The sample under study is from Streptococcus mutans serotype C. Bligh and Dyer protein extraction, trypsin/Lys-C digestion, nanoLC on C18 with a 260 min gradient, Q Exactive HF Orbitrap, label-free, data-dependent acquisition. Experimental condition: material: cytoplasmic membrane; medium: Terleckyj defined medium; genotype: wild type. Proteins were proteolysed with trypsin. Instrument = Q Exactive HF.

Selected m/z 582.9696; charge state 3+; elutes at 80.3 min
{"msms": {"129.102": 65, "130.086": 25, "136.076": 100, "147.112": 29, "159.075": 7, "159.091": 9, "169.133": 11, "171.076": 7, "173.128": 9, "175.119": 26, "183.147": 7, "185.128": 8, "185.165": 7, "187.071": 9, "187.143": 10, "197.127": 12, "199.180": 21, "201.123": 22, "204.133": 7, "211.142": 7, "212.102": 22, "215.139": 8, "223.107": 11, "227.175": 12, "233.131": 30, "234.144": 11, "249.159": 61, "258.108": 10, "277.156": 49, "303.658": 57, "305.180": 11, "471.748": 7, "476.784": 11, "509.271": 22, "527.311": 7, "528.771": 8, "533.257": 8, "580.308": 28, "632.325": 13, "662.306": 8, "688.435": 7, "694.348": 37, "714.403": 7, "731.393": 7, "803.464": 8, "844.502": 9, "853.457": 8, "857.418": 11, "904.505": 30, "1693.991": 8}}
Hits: {"IYILAAGTSYNAGFASK": "high"}
Monoisotopic mass: 1745.8988 Da | Mass error: -6.8 ppm | Bond coverage: 9 of 16 | Source protein: Glutamine--fructose-6-phosphate aminotransferase [isomerizing] (glmS, Q8DTY0) | Neutral mass: 1745.887 Da
Interpreted peaks: 147.112 = y1, 234.144 = y2, 305.180 = y3, 509.271 = y5, 580.308 = y6, 694.348 = y7, 857.418 = y8, 277.156 = b2, 803.464 = b8, 129.102 = y1-H2O, 130.086 = y1-NH3, 249.159 = a2, 159.075 = GT internal, 185.128 = LA internal, 199.180 = IL-CO internal, 227.175 = IL internal, 136.076 = imm Y